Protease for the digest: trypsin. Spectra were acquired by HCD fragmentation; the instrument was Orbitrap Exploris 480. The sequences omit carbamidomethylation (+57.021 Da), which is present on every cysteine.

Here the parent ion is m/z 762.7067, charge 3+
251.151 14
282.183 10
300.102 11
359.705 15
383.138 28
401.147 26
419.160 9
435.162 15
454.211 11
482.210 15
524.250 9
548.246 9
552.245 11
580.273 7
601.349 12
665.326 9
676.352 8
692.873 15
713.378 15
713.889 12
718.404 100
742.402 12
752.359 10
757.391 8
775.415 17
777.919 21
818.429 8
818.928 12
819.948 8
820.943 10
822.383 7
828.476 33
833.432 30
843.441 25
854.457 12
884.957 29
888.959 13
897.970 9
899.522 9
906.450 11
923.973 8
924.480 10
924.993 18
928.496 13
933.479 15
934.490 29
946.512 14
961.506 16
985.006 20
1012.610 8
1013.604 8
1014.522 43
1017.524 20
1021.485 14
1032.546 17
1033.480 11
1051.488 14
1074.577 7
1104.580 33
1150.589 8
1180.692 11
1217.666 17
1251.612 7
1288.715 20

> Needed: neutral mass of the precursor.
It comes to 2285.098 Da, via (m/z − 1.00728) × 3.

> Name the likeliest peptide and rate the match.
{"EGMTVEDVHALSAIDPWFLR": "highly likely"}

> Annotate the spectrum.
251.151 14 unassigned
282.183 10 unassigned
300.102 11 b3-H2O+
359.705 15 y5++
383.138 28 unassigned
401.147 26 b4-H2O+
419.160 9 b4+
435.162 15 unassigned
454.211 11 unassigned
482.210 15 unassigned
524.250 9 unassigned
548.246 9 unassigned
552.245 11 unassigned
580.273 7 unassigned
601.349 12 unassigned
665.326 9 unassigned
676.352 8 unassigned
692.873 15 unassigned
713.378 15 y12++
713.889 12 unassigned
718.404 100 y5+
742.402 12 unassigned
752.359 10 unassigned
757.391 8 unassigned
775.415 17 unassigned
777.919 21 unassigned
818.429 8 unassigned
818.928 12 unassigned
819.948 8 unassigned
820.943 10 unassigned
822.383 7 unassigned
828.476 33 unassigned
833.432 30 y6+
843.441 25 unassigned
854.457 12 unassigned
884.957 29 y15++
888.959 13 unassigned
897.970 9 unassigned
899.522 9 unassigned
906.450 11 unassigned
923.973 8 unassigned
924.480 10 unassigned
924.993 18 unassigned
928.496 13 y7-H2O+
933.479 15 unassigned
934.490 29 y16++
946.512 14 y7+
961.506 16 unassigned
985.006 20 y17++
1012.610 8 unassigned
1013.604 8 unassigned
1014.522 43 unassigned
1017.524 20 unassigned
1021.485 14 unassigned
1032.546 17 unassigned
1033.480 11 unassigned
1051.488 14 unassigned
1074.577 7 unassigned
1104.580 33 y9+
1150.589 8 unassigned
1180.692 11 unassigned
1217.666 17 y10+
1251.612 7 unassigned
1288.715 20 y11+
Probable second peptide in the scan: HISGEPFDVLRGDVIASAPALAPALLSEAK/4 at m/z 761.91, with 251.151 b2+, 524.250 b5+, 899.522 y9+, 1012.610 y10+, 1180.692 y12+